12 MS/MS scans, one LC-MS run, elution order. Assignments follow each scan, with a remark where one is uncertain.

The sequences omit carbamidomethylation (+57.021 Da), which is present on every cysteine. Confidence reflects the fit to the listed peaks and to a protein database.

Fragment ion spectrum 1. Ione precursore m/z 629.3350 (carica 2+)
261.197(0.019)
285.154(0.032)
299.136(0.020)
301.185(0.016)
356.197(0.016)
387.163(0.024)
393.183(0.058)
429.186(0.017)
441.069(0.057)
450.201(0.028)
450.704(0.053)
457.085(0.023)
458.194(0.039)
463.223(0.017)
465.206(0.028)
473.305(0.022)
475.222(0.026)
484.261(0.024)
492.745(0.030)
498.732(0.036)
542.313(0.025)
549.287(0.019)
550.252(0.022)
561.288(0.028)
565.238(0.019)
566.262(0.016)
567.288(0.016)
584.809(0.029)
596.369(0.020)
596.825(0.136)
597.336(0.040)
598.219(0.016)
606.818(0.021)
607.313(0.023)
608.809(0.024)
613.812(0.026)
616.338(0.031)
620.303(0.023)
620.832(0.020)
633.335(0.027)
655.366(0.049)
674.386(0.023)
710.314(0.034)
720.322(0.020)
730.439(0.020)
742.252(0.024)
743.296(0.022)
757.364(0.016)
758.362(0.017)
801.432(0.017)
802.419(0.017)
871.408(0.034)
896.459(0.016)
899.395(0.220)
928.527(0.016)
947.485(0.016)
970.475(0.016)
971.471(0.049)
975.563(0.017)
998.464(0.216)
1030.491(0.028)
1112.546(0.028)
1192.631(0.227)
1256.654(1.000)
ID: ARDDANAANVLK - 0.90
Chemical formula: C51H88N18O19
Theoretical neutral mass: 1256.6473 Da
Backbone bonds with an ion: 4 of 11
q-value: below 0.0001
Protein's organism: Caulobacter vibrioides
Observed mass: 1256.655 Da
What each peak is: 899.395: b9, 998.464: b10, 393.183: b8^2+, 458.194: b4, 584.809: y11-18^2+, 450.201: b9^2+, 473.305: y4

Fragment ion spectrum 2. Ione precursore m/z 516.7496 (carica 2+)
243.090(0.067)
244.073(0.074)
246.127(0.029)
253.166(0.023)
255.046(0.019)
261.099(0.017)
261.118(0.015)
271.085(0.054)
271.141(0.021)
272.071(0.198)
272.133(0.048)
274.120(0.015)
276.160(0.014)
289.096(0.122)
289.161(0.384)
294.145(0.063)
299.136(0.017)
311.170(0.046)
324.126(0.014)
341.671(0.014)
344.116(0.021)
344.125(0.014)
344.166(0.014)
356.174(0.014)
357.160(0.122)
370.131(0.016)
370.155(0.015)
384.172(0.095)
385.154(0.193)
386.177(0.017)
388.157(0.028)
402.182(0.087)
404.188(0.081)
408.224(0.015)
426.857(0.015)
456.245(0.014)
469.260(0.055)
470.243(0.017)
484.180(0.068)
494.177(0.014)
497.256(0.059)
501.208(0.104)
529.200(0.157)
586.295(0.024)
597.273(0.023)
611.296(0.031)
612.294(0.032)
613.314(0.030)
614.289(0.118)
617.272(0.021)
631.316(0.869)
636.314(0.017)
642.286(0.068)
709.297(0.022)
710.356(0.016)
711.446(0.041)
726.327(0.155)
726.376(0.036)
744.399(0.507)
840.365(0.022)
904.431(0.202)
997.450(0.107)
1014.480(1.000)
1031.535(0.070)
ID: QCLLNDNR - 0.99
Chemical formula: C40H69N15O15S
Theoretical neutral mass: 1031.4818 Da
Backbone bonds with an ion: 5 of 7
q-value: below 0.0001
Protein's organism: Caulobacter vibrioides
Observed mass: 1031.485 Da
What each peak is: 631.316: y5, 744.399: y6, 289.161: y2, 904.431: y7, 272.071: b2-17, 385.154: b3-17, 726.327: b6-18, 289.096: b2, 614.289: y5-17, 501.208: y4-17, 384.172: b3-18, 402.182: b3, 404.188: y3, 497.256: b4-18, 271.085: b2-18, 272.133: y2-17, 611.296: b5-18, 246.127: int(CL-28), 840.365: b7-18, 261.099: a2, 386.177: y3-18, 274.120: int(CL), 456.245: int(LLND)

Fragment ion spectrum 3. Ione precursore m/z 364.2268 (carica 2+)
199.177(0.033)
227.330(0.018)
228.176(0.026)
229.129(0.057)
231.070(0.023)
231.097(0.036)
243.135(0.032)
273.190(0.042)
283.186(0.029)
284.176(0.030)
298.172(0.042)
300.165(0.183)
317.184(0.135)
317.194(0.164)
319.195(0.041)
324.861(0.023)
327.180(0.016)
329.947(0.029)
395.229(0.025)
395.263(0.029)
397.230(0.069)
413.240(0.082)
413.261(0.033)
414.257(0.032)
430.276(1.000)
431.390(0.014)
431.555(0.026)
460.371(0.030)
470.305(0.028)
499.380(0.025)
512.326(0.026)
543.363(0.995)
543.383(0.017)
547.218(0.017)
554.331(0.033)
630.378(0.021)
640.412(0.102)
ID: SPILAAR - 0.99
Chemical formula: C32H58N10O9
Theoretical neutral mass: 726.4388 Da
Backbone bonds with an ion: 4 of 6
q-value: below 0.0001
Protein's organism: Caulobacter vibrioides
Observed mass: 726.439 Da
What each peak is: 430.276: y4, 543.363: y5, 300.165: y3-17, 317.194: y3, 640.412: y6, 229.129: y2-17, 298.172: b3, 395.263: int(PILA)

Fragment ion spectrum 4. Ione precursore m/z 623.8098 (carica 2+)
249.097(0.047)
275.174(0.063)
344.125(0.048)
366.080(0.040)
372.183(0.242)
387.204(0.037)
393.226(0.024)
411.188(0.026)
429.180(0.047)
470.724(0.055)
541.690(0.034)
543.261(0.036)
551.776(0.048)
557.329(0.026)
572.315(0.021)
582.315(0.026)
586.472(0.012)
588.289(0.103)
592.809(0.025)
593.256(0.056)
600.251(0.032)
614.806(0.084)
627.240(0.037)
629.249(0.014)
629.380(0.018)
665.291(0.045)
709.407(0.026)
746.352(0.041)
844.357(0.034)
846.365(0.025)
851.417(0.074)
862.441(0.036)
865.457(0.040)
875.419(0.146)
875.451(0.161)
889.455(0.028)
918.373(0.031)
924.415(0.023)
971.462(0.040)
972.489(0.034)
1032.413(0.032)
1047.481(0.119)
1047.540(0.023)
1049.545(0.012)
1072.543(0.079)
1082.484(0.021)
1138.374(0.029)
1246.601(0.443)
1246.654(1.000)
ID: AKGDPLSGMDAGK - 0.90
Chemical formula: C51H87N15O19S
Theoretical neutral mass: 1245.6023 Da
Backbone bonds with an ion: 5 of 12
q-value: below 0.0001
Protein's organism: Caulobacter vibrioides
Observed mass: 1245.605 Da
What each peak is: 1246.601: precursor, 372.183: b4, 875.419: y9, 1047.481: y11, 588.289: y12^2+, 614.806: precursor-18^2+, 275.174: y3, 665.291: y7, 582.315: b6, 1082.484: b12-18

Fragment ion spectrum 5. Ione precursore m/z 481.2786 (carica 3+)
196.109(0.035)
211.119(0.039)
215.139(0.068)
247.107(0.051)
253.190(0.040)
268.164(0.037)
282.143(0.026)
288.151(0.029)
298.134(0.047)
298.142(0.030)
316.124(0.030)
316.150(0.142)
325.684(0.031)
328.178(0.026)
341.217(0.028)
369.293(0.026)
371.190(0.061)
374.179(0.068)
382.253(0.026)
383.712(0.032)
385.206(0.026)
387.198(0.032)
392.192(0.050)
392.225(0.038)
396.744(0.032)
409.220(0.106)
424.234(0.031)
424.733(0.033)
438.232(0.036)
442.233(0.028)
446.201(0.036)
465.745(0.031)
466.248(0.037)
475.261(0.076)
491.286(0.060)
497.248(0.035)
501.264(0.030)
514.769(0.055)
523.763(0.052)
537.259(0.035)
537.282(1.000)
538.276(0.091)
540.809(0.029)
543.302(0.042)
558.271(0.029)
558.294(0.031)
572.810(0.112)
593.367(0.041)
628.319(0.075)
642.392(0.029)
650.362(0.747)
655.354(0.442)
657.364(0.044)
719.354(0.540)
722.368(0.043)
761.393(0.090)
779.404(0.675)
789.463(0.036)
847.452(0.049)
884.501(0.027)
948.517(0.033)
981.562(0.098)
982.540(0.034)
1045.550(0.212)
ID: IAIVPTKPM[+15.9949]ATQR - 0.90
Chemical formula: C63H112N18O18S
Theoretical neutral mass: 1440.8123 Da
Backbone bonds with an ion: 5 of 12
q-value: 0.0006
Protein's organism: Caulobacter vibrioides
Observed mass: 1440.814 Da
What each peak is: 719.354: y6, 655.354: y6-64, 1045.550: y9, 572.810: y10^2+, 475.261: y4, 514.769: y9-17^2+, 847.452: y7, 424.733: y7^2+ isotope, 387.198: y3-17, 424.234: y7^2+, 465.745: y8-18^2+, 884.501: y8-64

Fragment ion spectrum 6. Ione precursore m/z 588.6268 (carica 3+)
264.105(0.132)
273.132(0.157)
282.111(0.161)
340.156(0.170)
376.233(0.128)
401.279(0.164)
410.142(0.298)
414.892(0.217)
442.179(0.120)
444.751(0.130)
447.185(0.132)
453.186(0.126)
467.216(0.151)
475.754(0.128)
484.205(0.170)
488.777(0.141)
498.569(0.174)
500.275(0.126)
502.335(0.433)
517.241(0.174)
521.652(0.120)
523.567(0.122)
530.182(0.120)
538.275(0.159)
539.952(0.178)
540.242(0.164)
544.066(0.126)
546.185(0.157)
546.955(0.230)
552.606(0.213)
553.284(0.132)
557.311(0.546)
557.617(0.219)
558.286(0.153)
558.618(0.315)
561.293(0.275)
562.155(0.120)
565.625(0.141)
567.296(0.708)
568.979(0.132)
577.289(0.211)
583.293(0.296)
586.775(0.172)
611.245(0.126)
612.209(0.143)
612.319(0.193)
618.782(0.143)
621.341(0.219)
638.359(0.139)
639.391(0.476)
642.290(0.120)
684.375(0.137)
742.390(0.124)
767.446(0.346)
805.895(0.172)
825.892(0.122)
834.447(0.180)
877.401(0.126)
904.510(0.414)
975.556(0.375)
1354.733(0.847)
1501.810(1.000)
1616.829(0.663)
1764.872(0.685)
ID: M[+15.9949]DFLEHAHQHTLIR - 0.99
Chemical formula: C77H118N24O22S
Theoretical neutral mass: 1762.8573 Da
Backbone bonds with an ion: 9 of 13
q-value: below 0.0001
Protein's organism: Caulobacter vibrioides
Observed mass: 1762.859 Da
What each peak is: 1501.810: y12, 1354.733: y11, 567.296: precursor-64^3+, 1616.829: y13, 639.391: y5, 502.335: y4, 904.510: y7, 975.556: y8, 767.446: y6, 410.142: b3, 621.341: y10^2+, 612.319: y10-18^2+, 742.390: y12-18^2+

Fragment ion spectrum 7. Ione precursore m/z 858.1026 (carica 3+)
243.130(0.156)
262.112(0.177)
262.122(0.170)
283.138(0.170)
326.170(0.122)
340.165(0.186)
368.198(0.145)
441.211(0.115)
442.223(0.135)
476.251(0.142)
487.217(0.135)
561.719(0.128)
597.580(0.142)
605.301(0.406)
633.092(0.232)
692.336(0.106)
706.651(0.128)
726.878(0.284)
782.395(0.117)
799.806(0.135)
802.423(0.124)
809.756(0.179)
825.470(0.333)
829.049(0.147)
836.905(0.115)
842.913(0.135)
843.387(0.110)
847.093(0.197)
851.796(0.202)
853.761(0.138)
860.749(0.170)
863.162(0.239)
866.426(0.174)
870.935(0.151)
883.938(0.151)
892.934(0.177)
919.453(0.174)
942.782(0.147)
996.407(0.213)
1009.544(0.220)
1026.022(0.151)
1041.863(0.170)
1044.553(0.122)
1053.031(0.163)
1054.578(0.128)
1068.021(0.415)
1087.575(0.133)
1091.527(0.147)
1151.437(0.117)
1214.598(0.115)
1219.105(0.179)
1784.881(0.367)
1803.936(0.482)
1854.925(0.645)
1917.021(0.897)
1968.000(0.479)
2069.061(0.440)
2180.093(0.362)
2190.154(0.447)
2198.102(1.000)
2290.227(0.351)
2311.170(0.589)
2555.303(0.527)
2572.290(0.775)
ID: FNIETLATTEGPHESLQHHAAIR - 0.90
Chemical formula: C112H174N34O36
Theoretical neutral mass: 2571.2830 Da
Backbone bonds with an ion: 7 of 22
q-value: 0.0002
Protein's organism: Caulobacter vibrioides
Observed mass: 2571.286 Da
What each peak is: 2198.102: y20, 2572.290: precursor, 1854.925: y17, 2311.170: y21, 1968.000: y18, 2069.061: y19, 605.301: b5, 2180.093: y20-18, 726.878: y13^2+, 919.453: y17-17^2+, 262.122: b2, 870.935: b16^2+, 883.938: y16-17^2+, 1026.022: y19-18^2+, 487.217: b4-17, 782.395: y14-18^2+, 692.336: int(PHESLQ)

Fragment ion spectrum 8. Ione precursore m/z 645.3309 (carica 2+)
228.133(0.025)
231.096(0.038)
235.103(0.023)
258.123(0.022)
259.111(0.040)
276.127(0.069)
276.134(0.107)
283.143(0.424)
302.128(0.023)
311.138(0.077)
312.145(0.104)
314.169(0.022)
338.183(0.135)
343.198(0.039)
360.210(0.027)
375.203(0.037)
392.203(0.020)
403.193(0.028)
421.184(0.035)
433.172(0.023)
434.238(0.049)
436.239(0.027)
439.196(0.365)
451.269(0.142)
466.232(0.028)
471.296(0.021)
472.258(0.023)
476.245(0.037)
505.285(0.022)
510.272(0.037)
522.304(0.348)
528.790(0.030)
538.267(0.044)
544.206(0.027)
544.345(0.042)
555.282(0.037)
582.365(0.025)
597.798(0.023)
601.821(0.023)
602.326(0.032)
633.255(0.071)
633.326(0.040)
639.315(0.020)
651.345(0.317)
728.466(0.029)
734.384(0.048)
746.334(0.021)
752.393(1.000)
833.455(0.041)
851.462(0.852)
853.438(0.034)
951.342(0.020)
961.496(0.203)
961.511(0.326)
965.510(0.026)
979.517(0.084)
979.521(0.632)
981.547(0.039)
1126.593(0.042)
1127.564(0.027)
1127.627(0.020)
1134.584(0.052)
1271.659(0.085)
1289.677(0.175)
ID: YFQVTEALYR - 0.99
Chemical formula: C61H88N14O17
Theoretical neutral mass: 1288.6452 Da
Backbone bonds with an ion: 8 of 9
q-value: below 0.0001
Protein's organism: Caulobacter vibrioides
Observed mass: 1288.647 Da
What each peak is: 752.393: y6, 851.462: y7, 979.521: y8, 283.143: a2, 439.196: b3, 522.304: y4, 961.511: y8-18, 651.345: y5, 451.269: y3, 338.183: y2, 276.134: int(FQ), 311.138: b2, 434.238: y3-17, 734.384: y6-18, 538.267: b4, 1126.593: y9, 833.455: y7-18, 231.096: int(TE), 375.203: int(FQV), 555.282: y9-17^2+, 510.272: a4, 421.184: b3-18, 228.133: int(QV), 314.169: int(EAL), 639.315: b5

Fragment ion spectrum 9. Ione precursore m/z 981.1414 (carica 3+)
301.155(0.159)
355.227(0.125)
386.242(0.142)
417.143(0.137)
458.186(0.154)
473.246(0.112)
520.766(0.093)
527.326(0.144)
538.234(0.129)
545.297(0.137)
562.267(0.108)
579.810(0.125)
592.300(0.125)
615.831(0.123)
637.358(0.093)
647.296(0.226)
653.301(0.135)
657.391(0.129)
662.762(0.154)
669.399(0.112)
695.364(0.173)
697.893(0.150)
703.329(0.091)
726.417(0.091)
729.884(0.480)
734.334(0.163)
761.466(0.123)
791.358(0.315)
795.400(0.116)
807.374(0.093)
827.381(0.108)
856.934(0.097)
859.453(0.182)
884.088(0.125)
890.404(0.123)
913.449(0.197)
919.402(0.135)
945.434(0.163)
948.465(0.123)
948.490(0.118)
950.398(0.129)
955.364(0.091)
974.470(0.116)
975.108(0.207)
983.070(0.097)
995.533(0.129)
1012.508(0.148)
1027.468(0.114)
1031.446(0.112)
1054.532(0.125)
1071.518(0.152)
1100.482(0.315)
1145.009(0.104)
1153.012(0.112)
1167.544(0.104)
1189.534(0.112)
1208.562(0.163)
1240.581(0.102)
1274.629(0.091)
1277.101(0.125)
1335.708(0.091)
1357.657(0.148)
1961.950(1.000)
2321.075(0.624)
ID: TQALIQASM[+15.9949]KLGEAMYAAQQGSAEGGDAK - 0.80; or TQALIQASMKLGEAM[+15.9949]YAAQQGSAEGGDAK - 0.10
Protein's organism: Caulobacter vibrioides
Observed mass: 2940.402 Da
What each peak is, taking the likeliest candidate: 729.884: b14^2+, 791.358: y9, 1100.482: y12-18, 647.296: y7, 734.334: y8, 301.155: b3, 527.326: b5, 919.402: y10, 795.400: b15^2+, 1189.534: y13, 637.358: b6-18, 726.417: b7

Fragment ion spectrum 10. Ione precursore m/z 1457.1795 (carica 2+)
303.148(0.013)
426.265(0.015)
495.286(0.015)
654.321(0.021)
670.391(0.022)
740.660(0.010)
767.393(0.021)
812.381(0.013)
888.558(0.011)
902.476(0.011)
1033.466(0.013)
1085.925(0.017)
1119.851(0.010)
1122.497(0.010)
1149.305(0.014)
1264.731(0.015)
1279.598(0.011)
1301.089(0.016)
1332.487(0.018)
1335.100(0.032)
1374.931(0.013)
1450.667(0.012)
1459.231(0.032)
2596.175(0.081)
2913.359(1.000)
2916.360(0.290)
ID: FVAPGVVACPMGYGLDDPNADIYGDTAK - 0.60; or none of these - 0.40
Observed mass: 2912.344 Da
What each peak is: 2913.359: precursor, 2596.175: y25, 670.391: b7, 654.321: y6, 767.393: y7, 1279.598: y12, 1122.497: y21^2+

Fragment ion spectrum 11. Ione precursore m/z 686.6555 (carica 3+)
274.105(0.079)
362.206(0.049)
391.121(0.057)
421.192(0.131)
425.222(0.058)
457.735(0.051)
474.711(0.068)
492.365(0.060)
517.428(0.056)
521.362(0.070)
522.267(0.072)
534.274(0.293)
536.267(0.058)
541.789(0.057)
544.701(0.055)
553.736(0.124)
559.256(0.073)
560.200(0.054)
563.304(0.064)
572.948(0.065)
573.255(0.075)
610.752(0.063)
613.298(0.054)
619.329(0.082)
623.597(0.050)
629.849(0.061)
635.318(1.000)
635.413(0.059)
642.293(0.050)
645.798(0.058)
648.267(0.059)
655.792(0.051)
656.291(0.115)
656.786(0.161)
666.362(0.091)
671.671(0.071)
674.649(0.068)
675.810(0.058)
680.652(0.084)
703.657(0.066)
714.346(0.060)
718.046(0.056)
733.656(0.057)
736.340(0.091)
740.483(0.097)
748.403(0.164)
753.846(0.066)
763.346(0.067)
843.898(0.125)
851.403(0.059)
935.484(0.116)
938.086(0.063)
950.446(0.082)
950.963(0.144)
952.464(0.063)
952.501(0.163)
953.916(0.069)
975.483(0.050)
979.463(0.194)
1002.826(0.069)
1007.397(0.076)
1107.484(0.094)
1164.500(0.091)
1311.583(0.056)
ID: TGDVGRFDEEGFLTLMDR - 0.90
Chemical formula: C88H136N24O31S
Theoretical neutral mass: 2056.9524 Da
Backbone bonds with an ion: 7 of 17
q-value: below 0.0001
Protein's organism: Caulobacter vibrioides
Observed mass: 2056.945 Da
What each peak is: 635.318: y5, 534.274: y4, 748.403: y6, 952.501: y8, 421.192: y3, 553.736: b10^2+, 935.484: y8-17, 680.652: precursor-18^3+, 950.446: y16^2+, 274.105: b3, 573.255: b11-18^2+, 753.846: b14-18^2+, 655.792: b12^2+

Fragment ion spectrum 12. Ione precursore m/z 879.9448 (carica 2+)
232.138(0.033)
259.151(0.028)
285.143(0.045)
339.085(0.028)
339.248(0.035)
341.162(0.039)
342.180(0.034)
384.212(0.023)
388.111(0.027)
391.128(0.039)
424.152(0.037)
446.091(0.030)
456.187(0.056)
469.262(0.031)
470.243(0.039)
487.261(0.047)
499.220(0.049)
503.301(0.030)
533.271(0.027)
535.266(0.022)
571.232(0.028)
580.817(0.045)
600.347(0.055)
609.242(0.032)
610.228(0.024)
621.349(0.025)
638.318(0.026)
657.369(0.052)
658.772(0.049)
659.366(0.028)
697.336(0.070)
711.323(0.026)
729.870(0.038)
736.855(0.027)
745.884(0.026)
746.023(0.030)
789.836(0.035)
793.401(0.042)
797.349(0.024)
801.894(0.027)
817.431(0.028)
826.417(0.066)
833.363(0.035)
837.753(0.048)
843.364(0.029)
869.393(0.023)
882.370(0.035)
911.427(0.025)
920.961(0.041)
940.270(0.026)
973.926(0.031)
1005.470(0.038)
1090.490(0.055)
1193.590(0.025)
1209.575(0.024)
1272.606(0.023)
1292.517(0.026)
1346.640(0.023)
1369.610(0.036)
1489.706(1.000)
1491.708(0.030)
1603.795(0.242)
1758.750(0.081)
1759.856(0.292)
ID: GVIPWGDTFEGISPAGR - 0.90
Chemical formula: C80H119N21O24
Theoretical neutral mass: 1757.8737 Da
Backbone bonds with an ion: 7 of 16
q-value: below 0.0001
Protein's organism: Caulobacter vibrioides
Observed mass: 1757.875 Da
What each peak is: 1489.706: y14, 826.417: b8, 456.187: int(PWGD), 600.347: y6, 657.369: y7, 487.261: y5, 793.401: y15-17^2+, 341.162: int(PWG), 470.243: y5-17, 232.138: y2, 736.855: y14-17^2+, 801.894: y15^2+, 1272.606: b12

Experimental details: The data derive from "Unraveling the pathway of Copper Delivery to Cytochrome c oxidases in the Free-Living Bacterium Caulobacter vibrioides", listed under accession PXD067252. Sample: Caulobacter vibrioides NA1000. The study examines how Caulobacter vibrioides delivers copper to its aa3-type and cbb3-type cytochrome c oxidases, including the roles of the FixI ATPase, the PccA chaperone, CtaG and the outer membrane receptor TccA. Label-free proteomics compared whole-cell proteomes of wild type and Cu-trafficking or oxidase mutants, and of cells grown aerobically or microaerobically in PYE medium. Protein cleavage by trypsin. Measurements were performed with timsTOF Pro as the instrument.